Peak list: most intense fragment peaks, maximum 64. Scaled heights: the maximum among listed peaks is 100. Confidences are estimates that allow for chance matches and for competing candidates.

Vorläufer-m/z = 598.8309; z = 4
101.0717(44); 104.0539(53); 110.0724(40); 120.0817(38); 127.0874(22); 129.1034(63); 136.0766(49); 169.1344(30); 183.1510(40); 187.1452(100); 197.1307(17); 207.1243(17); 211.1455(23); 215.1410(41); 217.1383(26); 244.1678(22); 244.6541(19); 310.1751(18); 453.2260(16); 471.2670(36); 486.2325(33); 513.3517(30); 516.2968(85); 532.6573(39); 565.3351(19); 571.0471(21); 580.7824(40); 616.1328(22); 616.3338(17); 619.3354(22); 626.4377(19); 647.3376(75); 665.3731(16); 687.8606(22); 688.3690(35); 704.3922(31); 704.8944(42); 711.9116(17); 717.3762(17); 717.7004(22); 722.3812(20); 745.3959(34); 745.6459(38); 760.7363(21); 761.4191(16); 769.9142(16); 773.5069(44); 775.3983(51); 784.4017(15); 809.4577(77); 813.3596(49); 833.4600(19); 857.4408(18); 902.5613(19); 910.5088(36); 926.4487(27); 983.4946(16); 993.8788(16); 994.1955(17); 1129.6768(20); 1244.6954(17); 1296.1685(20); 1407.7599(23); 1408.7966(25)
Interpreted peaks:
244.1678,y2+
513.3517,y4+
626.4377,y5+
773.5069,y6+
902.5613,y7+
1129.6768,y9+
565.3351,y9++
1244.6954,y10+
1407.7599,y11+
704.3922,y11++
809.4577,y13++
516.2968,b4+
647.3376,b5+
775.3983,b6+
129.1034,y1-H2O+
101.0717,Imm-Q
104.0539,Imm-M
120.0817,Imm-F
136.0766,Imm-Y
704.8944,y11++ isotope
Proposed peptide: VRPYMQPIYDNLEFLLRPK
Reliability: firm
Runners-up: -
Formula: C112H174N28O28S | Theoretical neutral mass: 2391.2773 Da | Mass error: +7.2 ppm | Matched intensity: 41% | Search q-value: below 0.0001 | Stretches of unproven order: V1-Y4, P7-I8, N11-L12, L16-R17, P18-K19

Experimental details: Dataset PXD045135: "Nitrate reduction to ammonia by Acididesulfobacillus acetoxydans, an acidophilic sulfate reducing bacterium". Organism(s): Acididesulfobacillus acetoxydans. Acididesulfobacillus acetoxydans, an acidophilic sulfate reducer, was grown with nitrate or sulfate as electron acceptor to find enzymes of dissimilatory nitrate reduction to ammonium. Comparative proteomics of four biological replicates per condition was performed. Sample conditions: strain: DSM 29876; material: cells; medium: anoxic basal medium with glycerol and yeast extract; time: mid-exponential phase; treatment: sulfate as electron acceptor (20 mM sulfate). Digested with trypsin. Run on Orbitrap Exploris 480, fragmented with HCD.